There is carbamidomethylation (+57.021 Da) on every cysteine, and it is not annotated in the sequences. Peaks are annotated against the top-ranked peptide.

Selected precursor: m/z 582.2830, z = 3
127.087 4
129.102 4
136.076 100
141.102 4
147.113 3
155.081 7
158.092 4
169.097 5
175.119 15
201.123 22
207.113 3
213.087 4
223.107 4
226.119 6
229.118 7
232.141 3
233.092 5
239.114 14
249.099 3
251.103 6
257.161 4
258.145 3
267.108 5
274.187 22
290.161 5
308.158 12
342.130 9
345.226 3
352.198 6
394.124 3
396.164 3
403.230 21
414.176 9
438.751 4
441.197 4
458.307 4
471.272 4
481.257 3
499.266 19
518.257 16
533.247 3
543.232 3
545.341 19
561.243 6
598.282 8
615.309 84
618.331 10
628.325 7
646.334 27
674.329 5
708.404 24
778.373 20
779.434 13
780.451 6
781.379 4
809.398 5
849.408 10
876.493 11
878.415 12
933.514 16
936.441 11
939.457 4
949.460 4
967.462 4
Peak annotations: 175.119: y1; 274.187: y2; 403.230: y3; 518.257: y4; 615.309: y5; 308.158: y5++; 778.373: y6; 849.408: y7; 936.441: y8; 239.114: b2; 352.198: b3; 499.266: b4; 646.334: b5; 809.398: b6; 967.462: b8; 158.092: y1-NH3; 257.161: y2-NH3; 598.282: y5-NH3; 481.257: b4-H2O; 628.325: b5-H2O; 878.415: b7-H2O; 949.460: b8-H2O; 471.272: a4; 201.123: int(EV-CO); 213.087: int(PD); 223.107: int(YS-CO); 229.118: int(EV); 233.092: int(YS-H2O); 251.103: int(YS); 342.130: int(PDE); 441.197: int(PDEV); 136.076: imm(Y)
Potential peptides:
#1 HTLFFYSAYPDEVR (firm)
Modified residues: none
Elemental formula: C83H113N19O23
Monoisotopic mass: 1743.8257 Da
Precursor error: +0.9 ppm
Matched intensity: 70%
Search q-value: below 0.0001
Precursor neutral mass: 1743.827 Da

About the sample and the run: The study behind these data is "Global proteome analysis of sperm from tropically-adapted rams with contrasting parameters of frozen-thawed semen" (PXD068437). Sample organism: Ovis aries. The sample: strain: hair sheep. Peptides were produced with trypsin as the protease. Instrument | Q Exactive Plus.